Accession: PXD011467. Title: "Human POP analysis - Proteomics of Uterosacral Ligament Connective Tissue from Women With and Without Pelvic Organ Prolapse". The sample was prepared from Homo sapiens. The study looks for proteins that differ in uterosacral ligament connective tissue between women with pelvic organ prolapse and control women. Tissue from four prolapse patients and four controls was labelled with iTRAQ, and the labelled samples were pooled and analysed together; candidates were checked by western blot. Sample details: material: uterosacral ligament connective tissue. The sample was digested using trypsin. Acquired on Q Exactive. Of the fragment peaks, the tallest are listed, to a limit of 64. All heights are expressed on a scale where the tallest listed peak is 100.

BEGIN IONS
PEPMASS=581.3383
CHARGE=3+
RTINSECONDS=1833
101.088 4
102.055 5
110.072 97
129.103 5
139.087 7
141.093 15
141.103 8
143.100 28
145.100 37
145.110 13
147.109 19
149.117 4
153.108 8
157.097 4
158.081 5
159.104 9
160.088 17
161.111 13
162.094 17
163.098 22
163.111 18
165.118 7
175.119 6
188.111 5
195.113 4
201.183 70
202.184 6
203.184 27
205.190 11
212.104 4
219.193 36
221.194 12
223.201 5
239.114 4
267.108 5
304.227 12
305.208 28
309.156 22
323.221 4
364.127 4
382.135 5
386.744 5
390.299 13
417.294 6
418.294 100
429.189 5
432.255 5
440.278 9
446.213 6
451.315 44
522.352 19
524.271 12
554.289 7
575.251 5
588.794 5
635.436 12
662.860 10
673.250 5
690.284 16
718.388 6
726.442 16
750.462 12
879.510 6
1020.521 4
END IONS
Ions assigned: 451.315 y(1) +K[+304.2054], 522.352 y(2) +A, 635.436 y(3) +L, 750.462 y(4) +D, 879.510 y(5) +E, 662.860 y(9)++, 418.294 b(1) +[+304.2054]-L, 726.442 b(4) +PPN, 432.255 b(5)++ +H, 554.289 b(7)++ +ED, 390.299 a(1), 309.156 PPN internal, 382.135 HED internal, 446.213 PPNH internal, 575.251 PPNHE internal, 690.284 PPNHED internal, 102.055 immonium E, 110.072 immonium H, 305.208 whole tag
Leading candidate: [+304.2054]-LPPNHEDLAK[+304.2054]
Conf.: 0.99
Theoretical neutral mass: 1740.9984 Da; Error: -3.1 ppm; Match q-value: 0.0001; Organism: Homo sapiens; Precursor neutral mass: 1740.993 Da; Order not fixed by the main ion series: P2-N4